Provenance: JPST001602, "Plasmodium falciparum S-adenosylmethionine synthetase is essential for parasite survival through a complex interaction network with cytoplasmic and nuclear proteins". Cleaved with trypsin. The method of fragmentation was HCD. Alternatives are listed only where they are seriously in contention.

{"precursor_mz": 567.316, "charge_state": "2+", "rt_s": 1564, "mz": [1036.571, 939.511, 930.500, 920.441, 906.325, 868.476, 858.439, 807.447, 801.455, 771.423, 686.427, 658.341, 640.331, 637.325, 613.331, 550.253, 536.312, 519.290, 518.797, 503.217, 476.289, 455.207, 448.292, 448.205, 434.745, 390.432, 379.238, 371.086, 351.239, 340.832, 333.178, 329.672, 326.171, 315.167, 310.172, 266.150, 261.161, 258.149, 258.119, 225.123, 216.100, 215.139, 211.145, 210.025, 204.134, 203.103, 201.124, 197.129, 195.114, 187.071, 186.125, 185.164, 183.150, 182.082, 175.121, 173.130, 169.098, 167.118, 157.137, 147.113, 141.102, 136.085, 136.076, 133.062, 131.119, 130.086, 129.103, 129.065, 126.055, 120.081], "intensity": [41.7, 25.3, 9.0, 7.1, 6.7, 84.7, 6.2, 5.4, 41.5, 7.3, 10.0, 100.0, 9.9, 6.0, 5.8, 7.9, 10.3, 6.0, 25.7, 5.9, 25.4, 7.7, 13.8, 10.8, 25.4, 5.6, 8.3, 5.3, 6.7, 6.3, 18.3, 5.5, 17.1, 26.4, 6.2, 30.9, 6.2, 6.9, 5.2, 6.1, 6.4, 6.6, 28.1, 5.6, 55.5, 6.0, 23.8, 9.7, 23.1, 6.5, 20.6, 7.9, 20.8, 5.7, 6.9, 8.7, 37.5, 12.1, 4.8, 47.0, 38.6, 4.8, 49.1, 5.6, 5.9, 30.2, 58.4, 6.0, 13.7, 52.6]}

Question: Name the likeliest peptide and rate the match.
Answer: PPAPLPLDEGK (prob. 0.99)

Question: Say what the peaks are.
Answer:
658.341 → y6
868.476 → y8
129.103 → y1-18
204.134 → y2
147.113 → y1
1036.571 → y10
801.455 → b8
141.102 → internal-PA-28
169.098 → internal-PA
266.150 → b3
130.086 → y1-17
211.145 → internal-PL
315.167 → y3-18
434.745 → y8^2+
476.289 → b5
939.511 → y9
195.114 → b2
183.150 → internal-PL-28
186.125 → y2-18
333.178 → y3
326.171 → internal-PLD
448.292 → a5
167.118 → a2
448.205 → y4
536.312 → internal-PLPLD
686.427 → b7
640.331 → y6-18
930.500 → b9
379.238 → internal-PAPL
771.423 → y7
187.071 → internal-EG
329.672 → y6^2+

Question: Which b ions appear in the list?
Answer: b2, b3, b5, b7, b8 and b9.

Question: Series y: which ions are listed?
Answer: y1, y2, y3, y4, y6, y7, y8, y9 and y10.

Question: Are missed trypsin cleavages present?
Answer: None were missed.